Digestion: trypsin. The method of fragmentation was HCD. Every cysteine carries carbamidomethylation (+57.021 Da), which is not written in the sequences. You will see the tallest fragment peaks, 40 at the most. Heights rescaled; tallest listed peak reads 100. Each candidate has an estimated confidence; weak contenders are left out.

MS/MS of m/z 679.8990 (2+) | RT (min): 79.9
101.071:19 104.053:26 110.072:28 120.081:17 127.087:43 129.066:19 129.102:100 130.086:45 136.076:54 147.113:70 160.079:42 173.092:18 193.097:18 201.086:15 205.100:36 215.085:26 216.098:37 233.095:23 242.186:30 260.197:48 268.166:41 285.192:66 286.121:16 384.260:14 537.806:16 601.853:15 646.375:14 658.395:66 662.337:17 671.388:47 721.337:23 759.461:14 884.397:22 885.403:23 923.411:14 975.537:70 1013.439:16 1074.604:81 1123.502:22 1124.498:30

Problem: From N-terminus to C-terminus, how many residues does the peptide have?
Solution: 11 residues in total.

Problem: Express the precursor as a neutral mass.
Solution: 1357.783 Da; that is (m/z − 1.00728) times 2.

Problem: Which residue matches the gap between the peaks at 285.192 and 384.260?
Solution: The peaks are 99.068 apart, matching valine (V) with residue mass 99.068.

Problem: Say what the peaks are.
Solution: a(1) at 129.102 | y(9) at 1074.604 | y(8) at 975.537 | y(1) at 147.113 | b(2) at 285.192 | y(2) at 260.197 | parent-NH3^2 at 671.388 | y(1)-NH3 at 130.086 | b(2)-NH3 at 268.166 | y(2)-H2O at 242.186 | y(9)^2 at 537.806 | y(10)^2 at 601.853 | y(5) at 646.375 | b(3) at 384.260 | y(6) at 759.461

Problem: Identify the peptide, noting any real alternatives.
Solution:
#1 (carb)-LKVSELKEELK	99%

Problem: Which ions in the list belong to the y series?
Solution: y1, y2, y5, y6, y8, y9 and y10.

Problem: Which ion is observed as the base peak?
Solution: mz=129.102; ion=a(1); description=the first residue (L), charge 1+, minus CO